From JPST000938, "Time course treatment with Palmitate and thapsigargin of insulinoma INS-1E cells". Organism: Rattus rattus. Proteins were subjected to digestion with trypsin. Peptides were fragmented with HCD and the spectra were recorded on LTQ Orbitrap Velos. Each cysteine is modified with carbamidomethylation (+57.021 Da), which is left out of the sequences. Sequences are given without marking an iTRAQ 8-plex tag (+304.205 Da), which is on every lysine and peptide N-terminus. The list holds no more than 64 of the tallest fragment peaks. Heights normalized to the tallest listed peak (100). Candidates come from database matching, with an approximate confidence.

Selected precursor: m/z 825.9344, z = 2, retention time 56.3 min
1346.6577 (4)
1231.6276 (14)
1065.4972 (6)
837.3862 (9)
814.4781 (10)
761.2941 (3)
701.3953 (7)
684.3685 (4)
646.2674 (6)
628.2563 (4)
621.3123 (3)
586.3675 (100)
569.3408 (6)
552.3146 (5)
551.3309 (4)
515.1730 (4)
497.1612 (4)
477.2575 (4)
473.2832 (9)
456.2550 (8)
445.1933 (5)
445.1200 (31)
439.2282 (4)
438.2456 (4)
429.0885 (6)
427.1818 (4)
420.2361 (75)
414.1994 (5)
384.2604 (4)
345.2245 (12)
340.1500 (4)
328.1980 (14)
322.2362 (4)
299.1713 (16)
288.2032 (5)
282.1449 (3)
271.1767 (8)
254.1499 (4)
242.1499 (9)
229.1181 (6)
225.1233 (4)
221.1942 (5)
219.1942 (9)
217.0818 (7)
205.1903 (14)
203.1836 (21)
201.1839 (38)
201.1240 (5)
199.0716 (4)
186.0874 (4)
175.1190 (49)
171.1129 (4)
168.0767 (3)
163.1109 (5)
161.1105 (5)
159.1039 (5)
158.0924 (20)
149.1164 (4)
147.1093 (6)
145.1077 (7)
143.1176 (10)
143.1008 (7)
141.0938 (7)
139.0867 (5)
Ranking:
1. N[+0.9840]GGSSELDLQGIR | 99%
PTMs: deamidation on N1
Formula: C61[13C]7H115N20[15N]O26
Theoretical neutral mass: 1649.8527 Da
Precursor error: +0.9 ppm
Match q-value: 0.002
Source protein: Canopy FGF signaling regulator 2 (Cnpy2, F7F9V5)
Measured neutral mass: 1649.854 Da
Peak identities:
ion	m/z
y1	175.1190
y2	288.2032
y3	345.2245
y4	473.2832
y5	586.3675
y6	701.3953
y7	814.4781
y12	1231.6276
b1	420.2361
b2	477.2575
b4	621.3123
b6	837.3862
b8	1065.4972
y1-NH3	158.0924
y2-NH3	271.1767
y3-NH3	328.1980
y4-NH3	456.2550
y5-NH3	569.3408
y6-NH3	684.3685
internal-GI-CO	143.1176
internal-GI	171.1129
internal-QG	186.0874
internal-SE-H2O	199.0716
internal-LD-CO	201.1240
internal-SE	217.0818
internal-LD	229.1181
internal-LQ	242.1499
internal-LQG	299.1713
internal-DLQG	414.1994
internal-SELD	445.1933